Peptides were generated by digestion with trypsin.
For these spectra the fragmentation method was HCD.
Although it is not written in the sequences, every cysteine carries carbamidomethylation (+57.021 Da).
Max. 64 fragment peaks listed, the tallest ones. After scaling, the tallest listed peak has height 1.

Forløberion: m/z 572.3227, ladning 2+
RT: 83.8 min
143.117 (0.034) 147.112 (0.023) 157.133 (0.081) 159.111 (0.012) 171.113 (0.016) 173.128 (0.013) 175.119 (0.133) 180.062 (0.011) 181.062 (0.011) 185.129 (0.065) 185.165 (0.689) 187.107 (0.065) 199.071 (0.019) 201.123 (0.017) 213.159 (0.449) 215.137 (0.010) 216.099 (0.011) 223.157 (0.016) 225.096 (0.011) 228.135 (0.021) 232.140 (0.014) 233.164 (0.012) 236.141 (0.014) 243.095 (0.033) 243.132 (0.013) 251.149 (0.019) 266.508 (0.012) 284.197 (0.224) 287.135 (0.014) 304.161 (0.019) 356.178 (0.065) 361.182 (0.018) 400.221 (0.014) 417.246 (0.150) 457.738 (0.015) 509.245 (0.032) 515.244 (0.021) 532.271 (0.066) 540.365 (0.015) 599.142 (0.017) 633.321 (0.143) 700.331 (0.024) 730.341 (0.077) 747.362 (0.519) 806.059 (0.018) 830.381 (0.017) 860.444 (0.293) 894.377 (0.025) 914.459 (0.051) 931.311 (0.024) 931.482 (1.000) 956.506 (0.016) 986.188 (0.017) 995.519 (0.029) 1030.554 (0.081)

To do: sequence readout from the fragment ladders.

The precursor appears at m/z 572.3227 with charge 2+; its neutral mass is 1142.631 Da.

y ladder, starting at 19.018 for water plus a proton, read from the C-terminus:
y1 175.119: +156.101 = R
y2 304.161: +129.042 = E
y3 417.246: +113.085 = L/I
y4 532.271: +115.025 = D
y5 633.321: +101.050 = T
y6 747.362: +114.041 = N
y7 860.444: +113.082 = L/I
y8 931.482: +71.038 = A
y9 1030.554: +99.072 = V
Final y -> MH+: 113.08 = L/I

From a start of one proton (1.007), the b ions read from the N-terminal end:
b2 213.159: +212.152 = a gap (could be L/I + V, in either order)
b3 284.197: +71.038 = A

The matched peptide is LVALNTDIER, calculated mass 1142.630 Da. Telling L from I takes more than these masses.

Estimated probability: 99%
Ion assignments: internal VA-CO (143.12), internal AL-CO (157.13), internal VA (171.11), y1+ (175.12), internal AL (185.13), a2+ (185.17), b2+ (213.16), internal IE-CO (215.14), internal NT (216.10), internal LN (228.14), internal IE (243.13), b3+ (284.20), y2-NH3+ (287.14), y2+ (304.16), y3-NH3+ (400.22), y3+ (417.25), y4-NH3+ (515.24), y4+ (532.27), y5+ (633.32), y6-NH3+ (730.34), y6+ (747.36), y7+ (860.44), y8-NH3+ (914.46), y8+ (931.48), y9+ (1030.55)